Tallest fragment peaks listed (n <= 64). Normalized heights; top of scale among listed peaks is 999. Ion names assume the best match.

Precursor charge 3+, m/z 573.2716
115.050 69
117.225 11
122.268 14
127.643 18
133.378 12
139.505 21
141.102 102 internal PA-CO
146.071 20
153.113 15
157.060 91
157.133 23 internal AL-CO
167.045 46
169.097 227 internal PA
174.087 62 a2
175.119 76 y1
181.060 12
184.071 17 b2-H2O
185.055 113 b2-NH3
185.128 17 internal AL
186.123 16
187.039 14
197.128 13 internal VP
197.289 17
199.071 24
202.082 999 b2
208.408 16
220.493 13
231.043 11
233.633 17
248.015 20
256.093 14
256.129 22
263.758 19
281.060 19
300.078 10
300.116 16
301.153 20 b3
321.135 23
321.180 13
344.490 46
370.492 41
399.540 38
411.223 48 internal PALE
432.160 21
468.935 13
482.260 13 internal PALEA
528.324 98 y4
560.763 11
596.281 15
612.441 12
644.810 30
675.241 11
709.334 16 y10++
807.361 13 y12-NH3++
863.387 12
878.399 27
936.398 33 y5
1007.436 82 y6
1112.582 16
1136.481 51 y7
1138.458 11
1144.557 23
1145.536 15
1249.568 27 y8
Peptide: SNVPALEAC(gsh)PQKR
Confidence: 90%
Also possible: none
Calculated monoisotopic mass: 1716.7923 Da
Explained intensity: 68%
Bonds covered: 8 of 12
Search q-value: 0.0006
From protein: Small ribosomal subunit protein uS12 (rpsL, P0A7S5)
Residues: 19-31
Observed mass: 1716.793 Da
Stretches of unproven order: S1-N2, P4-A5, P10-K12

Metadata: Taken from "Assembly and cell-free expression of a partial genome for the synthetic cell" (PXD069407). The sample: material: cell-free expression reaction (PURE system); time: 16 h at 37 °C; extract: tryptic digest. The sample was digested using trypsin. The mass spectrometer was Q Exactive.